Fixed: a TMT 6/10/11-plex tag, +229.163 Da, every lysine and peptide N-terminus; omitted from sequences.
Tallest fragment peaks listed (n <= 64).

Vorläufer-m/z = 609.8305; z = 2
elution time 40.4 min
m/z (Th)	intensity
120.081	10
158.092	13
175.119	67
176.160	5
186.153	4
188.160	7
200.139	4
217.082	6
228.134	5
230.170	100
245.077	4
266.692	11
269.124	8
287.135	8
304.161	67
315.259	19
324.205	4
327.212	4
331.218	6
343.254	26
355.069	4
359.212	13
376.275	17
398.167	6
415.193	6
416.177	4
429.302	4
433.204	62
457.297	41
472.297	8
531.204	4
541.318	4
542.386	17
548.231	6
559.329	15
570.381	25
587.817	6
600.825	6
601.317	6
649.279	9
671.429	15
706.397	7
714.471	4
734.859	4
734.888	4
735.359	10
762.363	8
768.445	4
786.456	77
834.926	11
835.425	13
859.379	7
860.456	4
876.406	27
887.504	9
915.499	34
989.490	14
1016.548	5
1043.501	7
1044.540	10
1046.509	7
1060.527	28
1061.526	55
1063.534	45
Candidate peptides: {"LNITDEER": "99%"}
Chemical formula: C48[13C]4H88N13[15N]O19; Calculated mass: 1217.6455 Da; Matched intensity: 67%; Bond coverage: 7 of 7; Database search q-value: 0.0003; Protein: E3 ubiquitin-protein ligase parkin (park, Q7KTX7); Species: Drosophila melanogaster; Observed mass: 1217.646 Da; Stretches of unproven order: none
Annotated peaks:
* 230.170 = whole tag
* 786.456 = b5
* 175.119 = y1
* 304.161 = y2
* 433.204 = y3
* 457.297 = b2
* 915.499 = b6
* 876.406 = y7
* 343.254 = b1
* 570.381 = b3
* 315.259 = a1
* 542.386 = a3
* 671.429 = b4
* 158.092 = y1-NH3
* 1044.540 = b7
* 887.504 = a6
* 649.279 = y5
* 287.135 = y2-NH3
* 762.363 = y6
* 859.379 = y7-NH3
* 548.231 = y4
* 601.317 = precursor-NH3^2
* 600.825 = precursor-H2O^2
* 415.193 = y3-H2O
* 217.082 = int. TD
* 1016.548 = a7
* 228.134 = int. NI
* 429.302 = a2
* 245.077 = int. DE
* 200.139 = int. NI-CO
* 531.204 = y4-NH3
* 768.445 = b5-H2O
* 416.177 = y3-NH3

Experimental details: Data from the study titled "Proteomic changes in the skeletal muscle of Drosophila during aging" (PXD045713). The sample was prepared from Drosophila melanogaster. Experimental condition: run type: fraction series; strain: w1118; material: thorax (skeletal muscle), male; mixed conditions: age 1 week and 8 weeks; fraction: 10. Digest: trypsin. The peptide ions were fragmented by HCD; the mass spectrometer was Orbitrap Fusion.